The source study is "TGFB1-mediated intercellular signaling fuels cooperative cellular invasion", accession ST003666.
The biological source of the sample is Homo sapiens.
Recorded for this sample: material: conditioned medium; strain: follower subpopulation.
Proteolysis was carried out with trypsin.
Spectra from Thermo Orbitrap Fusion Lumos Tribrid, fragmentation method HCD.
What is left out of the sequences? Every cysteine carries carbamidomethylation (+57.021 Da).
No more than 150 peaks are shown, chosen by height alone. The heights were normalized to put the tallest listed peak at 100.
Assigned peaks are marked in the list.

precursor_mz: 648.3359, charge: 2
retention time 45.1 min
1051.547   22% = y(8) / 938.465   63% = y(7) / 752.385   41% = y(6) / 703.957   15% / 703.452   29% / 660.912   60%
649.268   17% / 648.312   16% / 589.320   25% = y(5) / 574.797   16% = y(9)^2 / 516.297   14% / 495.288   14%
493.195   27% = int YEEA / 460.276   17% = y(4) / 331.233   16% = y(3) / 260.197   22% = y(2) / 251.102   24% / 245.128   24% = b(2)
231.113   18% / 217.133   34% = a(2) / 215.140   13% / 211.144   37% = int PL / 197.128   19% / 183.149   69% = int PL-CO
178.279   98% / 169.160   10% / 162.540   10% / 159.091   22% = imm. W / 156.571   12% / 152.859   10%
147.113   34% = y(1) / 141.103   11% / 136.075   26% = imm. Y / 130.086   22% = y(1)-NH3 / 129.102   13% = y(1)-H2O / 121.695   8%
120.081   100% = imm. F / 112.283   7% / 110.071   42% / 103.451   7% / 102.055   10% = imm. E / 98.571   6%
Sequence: FPLWYEEALK - 0.99
PTMs: none | Calculated mass: 1294.6598 Da | Share of listed intensity explained: 58% | Bond coverage: 9 of 9 | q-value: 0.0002 | Taxon: Homo sapiens | Observed mass: 1294.657 Da | Specificity: one end was not made by the enzyme | Stretches of unproven order: none